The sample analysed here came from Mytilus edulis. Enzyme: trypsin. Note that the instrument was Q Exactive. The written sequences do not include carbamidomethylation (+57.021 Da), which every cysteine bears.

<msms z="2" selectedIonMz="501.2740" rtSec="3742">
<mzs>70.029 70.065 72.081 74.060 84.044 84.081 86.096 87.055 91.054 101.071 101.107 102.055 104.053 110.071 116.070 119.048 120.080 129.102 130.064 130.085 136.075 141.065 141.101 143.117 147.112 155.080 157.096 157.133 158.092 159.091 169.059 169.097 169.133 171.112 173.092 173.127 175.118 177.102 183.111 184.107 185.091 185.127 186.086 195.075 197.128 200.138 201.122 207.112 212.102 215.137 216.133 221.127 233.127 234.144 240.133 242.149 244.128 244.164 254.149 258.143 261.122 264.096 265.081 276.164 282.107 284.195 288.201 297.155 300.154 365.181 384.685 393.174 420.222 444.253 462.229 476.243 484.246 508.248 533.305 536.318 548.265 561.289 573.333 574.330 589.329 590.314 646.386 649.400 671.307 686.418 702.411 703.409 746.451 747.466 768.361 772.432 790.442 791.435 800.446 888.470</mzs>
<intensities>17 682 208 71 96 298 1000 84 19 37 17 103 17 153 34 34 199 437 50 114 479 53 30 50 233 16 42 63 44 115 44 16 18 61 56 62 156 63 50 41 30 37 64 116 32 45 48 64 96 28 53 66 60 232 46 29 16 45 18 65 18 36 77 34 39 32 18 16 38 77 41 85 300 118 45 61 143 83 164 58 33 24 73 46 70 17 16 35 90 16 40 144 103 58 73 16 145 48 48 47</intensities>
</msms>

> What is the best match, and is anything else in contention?
- NPSGIIWSK (0.99)

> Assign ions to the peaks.
imm(P) = 70.065, imm(K-NH3) = 84.081, imm(L/I) = 86.096, a1 = 87.055, imm(K) = 101.107, y1-H2O = 129.102, y1-NH3 = 130.085, GI-CO internal = 143.117, y1 = 147.112, PS-CO internal = 157.096, imm(W) = 159.091, GI internal = 171.112, a2 = 184.107, PS internal = 185.091, b2-NH3 = 195.075, b2 = 212.102, y2-H2O = 216.133, y2 = 234.144, SGI-H2O internal = 240.133, SGI internal = 258.143, b3-NH3 = 282.107, GII internal = 284.195, y3 = 420.222, y8++ = 444.253, y4 = 533.305, y5 = 646.386, y6 = 703.409, y7-H2O = 772.432, y7 = 790.442

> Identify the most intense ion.
The m/z 86.096 peak is imm(L/I), meaning the immonium ion of leucine or isoleucine.